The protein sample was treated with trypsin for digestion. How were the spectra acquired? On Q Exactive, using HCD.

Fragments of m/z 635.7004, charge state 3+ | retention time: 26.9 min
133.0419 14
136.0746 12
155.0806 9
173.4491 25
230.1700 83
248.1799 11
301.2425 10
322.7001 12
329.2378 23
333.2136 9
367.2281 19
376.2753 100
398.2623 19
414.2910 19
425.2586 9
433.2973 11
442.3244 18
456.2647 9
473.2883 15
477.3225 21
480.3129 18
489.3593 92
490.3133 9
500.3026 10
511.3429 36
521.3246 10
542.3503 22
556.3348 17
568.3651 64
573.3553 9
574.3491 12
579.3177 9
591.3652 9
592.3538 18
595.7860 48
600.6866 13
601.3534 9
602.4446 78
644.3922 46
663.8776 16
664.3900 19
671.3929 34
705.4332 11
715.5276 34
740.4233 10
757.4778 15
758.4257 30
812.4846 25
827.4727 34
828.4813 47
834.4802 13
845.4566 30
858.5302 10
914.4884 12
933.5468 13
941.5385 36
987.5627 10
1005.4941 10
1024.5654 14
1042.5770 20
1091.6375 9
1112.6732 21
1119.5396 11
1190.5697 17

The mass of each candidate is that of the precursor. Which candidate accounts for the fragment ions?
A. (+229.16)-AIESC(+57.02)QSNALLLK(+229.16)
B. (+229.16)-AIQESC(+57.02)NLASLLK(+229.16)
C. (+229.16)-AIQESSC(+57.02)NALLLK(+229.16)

Option C, (+229.16)-AIQESSC(+57.02)NALLLK(+229.16).

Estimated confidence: very strong, 99%
Interpreted peaks: 133.0419: imm C(cam) | 230.1700: intact tag | 376.2753: y1 | 414.2910: b2 | 489.3593: y2 | 542.3503: b3 | 602.4446: y3 | 671.3929: b4 | 715.5276: y4 | 758.4257: b5 | 845.4566: b6 | 1005.4941: b7 | 1119.5396: b8 | 1190.5697: b9